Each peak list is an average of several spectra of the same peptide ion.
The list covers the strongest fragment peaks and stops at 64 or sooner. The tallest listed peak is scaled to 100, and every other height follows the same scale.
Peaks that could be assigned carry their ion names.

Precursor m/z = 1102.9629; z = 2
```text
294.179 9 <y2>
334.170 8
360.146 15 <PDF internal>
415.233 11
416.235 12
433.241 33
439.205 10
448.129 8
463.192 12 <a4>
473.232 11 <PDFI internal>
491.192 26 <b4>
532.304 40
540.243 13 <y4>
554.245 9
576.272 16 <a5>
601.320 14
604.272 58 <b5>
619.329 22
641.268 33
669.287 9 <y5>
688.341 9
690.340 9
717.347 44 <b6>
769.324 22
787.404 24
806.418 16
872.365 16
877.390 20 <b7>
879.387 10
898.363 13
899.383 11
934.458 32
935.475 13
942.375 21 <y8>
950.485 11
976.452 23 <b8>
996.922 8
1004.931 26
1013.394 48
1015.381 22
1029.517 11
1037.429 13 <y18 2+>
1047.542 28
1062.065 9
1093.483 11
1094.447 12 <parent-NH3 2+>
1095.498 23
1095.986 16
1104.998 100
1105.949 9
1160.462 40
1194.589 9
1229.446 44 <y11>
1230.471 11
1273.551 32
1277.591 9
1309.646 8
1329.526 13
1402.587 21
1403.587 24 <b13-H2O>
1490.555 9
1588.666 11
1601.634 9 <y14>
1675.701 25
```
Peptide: MPDFILC[+57.0215]VGDDASDEDMFK
ID confidence: very strong
Modified residues: carbamidomethylation on C7
Residues whose order the peaks leave open: P2-F4, G9-D11, A12-D14, D16-M17, F18-K19

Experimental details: The sample originates from Zea mays. Dissociation method: CID.